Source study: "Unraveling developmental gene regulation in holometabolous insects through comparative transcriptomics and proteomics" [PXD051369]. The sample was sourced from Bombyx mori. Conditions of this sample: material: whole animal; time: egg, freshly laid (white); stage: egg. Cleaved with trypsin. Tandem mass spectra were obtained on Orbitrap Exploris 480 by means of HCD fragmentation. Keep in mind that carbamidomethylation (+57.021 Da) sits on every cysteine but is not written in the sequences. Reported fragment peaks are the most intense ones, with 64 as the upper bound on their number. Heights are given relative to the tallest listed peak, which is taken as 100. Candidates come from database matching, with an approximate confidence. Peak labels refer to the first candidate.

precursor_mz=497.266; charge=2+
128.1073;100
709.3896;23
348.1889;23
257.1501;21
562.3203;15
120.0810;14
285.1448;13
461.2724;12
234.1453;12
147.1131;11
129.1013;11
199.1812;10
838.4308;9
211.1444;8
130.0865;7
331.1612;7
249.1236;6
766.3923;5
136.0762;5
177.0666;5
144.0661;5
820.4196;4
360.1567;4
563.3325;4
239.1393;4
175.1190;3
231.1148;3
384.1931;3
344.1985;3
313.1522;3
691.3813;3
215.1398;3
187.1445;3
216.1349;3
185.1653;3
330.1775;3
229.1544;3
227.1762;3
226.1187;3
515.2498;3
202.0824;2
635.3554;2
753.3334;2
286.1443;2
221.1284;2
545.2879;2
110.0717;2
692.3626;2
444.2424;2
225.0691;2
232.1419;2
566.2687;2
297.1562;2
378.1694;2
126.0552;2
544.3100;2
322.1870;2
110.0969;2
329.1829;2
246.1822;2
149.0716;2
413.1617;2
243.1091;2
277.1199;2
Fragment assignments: 128.11 [a1] | 709.39 [y6] | 348.19 [y3] | 257.15 [a2] | 562.32 [y5] | 120.08 [Imm-F] | 285.14 [b2] | 461.27 [y4] | 234.15 [y2] | 147.11 [y1] | 129.10 [y1-H2O] | 838.43 [y7] | 130.09 [y1-NH3] | 331.16 [y3-NH3] | 249.12 [internal-FT] | 820.42 [y7-H2O] | 360.16 [internal-EFT-H2O] | 231.11 [internal-FT-H2O] | 691.38 [y6-H2O] | 215.14 [internal-TI] | 187.14 [internal-TI-CO] | 216.13 [y2-H2O] | 330.18 [y3-H2O] | 515.25 [b4-H2O] | 202.08 [internal-NS] | 221.13 [internal-FT-CO] | 692.36 [y6-NH3] | 444.24 [y4-NH3] | 378.17 [internal-EFT] | 544.31 [y5-H2O] | 329.18 [internal-TIN] | 277.12 [internal-EF]
First choice: (ac)-LEFTINSK
Estimated confidence: 0.85
Lower-ranked matches: anything else (0.15)
Formula: C45H72N10O15 | Bonds covered: 7 of 7 | Order not fixed by the main ion series: none